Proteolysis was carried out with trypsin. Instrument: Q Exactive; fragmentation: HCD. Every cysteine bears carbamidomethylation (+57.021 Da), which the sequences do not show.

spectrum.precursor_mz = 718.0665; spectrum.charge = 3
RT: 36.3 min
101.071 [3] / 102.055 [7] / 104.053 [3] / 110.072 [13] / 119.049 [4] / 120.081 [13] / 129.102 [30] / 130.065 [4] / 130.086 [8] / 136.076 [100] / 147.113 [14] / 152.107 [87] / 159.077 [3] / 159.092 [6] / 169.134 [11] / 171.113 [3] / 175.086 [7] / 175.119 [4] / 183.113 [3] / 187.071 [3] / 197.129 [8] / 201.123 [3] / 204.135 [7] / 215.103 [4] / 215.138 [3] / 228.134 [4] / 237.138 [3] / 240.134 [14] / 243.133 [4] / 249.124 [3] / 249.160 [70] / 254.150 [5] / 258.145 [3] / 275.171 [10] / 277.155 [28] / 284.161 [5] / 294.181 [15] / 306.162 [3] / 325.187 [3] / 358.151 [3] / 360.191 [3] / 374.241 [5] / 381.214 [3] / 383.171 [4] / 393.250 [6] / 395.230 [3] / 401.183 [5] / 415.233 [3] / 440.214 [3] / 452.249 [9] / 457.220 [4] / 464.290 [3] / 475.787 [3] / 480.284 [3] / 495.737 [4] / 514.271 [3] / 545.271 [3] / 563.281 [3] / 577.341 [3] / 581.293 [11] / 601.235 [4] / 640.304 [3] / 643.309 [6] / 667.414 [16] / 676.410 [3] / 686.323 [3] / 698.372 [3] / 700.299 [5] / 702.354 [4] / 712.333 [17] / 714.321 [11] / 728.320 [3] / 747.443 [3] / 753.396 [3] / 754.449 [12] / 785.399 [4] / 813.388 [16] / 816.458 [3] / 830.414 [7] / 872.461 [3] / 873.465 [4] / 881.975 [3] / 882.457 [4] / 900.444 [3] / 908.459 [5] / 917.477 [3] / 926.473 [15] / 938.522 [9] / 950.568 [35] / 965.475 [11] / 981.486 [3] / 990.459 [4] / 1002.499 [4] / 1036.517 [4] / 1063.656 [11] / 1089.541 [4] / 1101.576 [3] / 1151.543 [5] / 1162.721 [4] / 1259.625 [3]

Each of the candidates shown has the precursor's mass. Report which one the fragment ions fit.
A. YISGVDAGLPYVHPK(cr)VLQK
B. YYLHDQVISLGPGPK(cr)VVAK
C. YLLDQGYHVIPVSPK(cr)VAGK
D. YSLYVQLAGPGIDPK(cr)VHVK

C (YLLDQGYHVIPVSPK(cr)VAGK). Matches (b and y ions) = 4 for A, 2 for B, 17 for C and 1 for D.

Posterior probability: 99%
Labelled peaks: {"y1": 147.113, "y2": 204.135, "y3": 275.171, "y4": 374.241, "y6": 667.414, "y7": 754.449, "y9": 950.568, "y9(2+)": 475.787, "y10": 1063.656, "y11": 1162.721, "y16(2+)": 881.975, "y17(2+)": 938.522, "b2": 277.155, "b8": 990.459, "b8(2+)": 495.737, "b9": 1089.541, "b9(2+)": 545.271, "y1-H2O": 129.102, "y1-NH3": 130.086, "y3-NH3": 258.145, "y16-NH3(2+)": 873.465, "a2": 249.160, "int. PV-CO": 169.134, "int. VA": 171.113, "int. PV": 197.129, "int. VAG": 228.134, "int. PVS": 284.161, "int. PK(cr)": 294.181, "int. GYH": 358.151, "int. SPK(cr)": 381.214, "int. PK(cr)V": 393.250, "int. GYHV": 457.220, "int. PK(cr)VA": 464.290, "int. VSPK(cr)": 480.284, "imm. Q": 101.071, "imm. H": 110.072, "imm. Y": 136.076}